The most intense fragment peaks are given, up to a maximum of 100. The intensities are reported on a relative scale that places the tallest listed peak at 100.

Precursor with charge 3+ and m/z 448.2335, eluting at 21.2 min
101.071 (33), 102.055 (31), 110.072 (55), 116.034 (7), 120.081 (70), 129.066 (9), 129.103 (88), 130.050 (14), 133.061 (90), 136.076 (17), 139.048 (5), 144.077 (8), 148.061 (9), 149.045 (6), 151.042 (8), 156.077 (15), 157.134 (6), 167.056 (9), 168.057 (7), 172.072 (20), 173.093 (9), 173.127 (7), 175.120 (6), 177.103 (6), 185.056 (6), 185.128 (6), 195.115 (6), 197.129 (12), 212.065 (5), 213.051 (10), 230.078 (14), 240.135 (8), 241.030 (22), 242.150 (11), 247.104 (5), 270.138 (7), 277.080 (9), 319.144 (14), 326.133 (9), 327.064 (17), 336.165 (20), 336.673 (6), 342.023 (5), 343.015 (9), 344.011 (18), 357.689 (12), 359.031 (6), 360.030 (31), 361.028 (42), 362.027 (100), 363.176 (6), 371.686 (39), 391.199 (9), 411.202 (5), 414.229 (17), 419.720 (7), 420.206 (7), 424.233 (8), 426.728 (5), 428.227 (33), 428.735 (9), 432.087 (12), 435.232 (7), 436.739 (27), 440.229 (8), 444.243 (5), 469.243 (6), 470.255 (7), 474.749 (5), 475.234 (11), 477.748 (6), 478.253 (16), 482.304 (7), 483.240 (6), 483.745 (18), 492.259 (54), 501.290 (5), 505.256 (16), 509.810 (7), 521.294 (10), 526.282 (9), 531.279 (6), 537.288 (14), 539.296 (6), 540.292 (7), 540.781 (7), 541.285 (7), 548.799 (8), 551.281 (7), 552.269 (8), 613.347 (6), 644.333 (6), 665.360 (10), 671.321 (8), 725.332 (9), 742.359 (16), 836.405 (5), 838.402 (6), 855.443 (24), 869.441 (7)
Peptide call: NGFKSHALQLNN, 0.99
Modified residues: none
Precursor error: -0.2 ppm
Matched intensity: 38%
Cleavages seen: 8 of 11
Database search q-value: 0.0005
Order taken from the database: N1-G2, K4-H6
Peak assignments: y1 at 133.061, y2 at 247.104, b2 at 172.072, b3 at 319.144, b6 at 671.321, b6++ at 336.165, b7 at 742.359, b7++ at 371.686, b8 at 855.443, b8++ at 428.227, b9++ at 492.259, b10++ at 548.799, y1-NH3 at 116.034, y2-NH3 at 230.078, b7-NH3 at 725.332, b7-NH3++ at 363.176, b8-NH3++ at 419.720, b9-NH3++ at 483.745, b10-NH3++ at 540.292, a2 at 144.077, internal KSHA at 424.233, imm Q at 101.071, imm H at 110.072, imm F at 120.081

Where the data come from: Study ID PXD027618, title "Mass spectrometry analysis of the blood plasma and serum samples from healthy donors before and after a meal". The sample analysed here came from Homo sapiens. The sample: material: blood serum; clinical group: healthy; extract: endogenous peptides (below 10 kDa ultrafiltrate, C18 desalted). The analysis was done without digesting the sample with a protease. Measured on Q Exactive HF.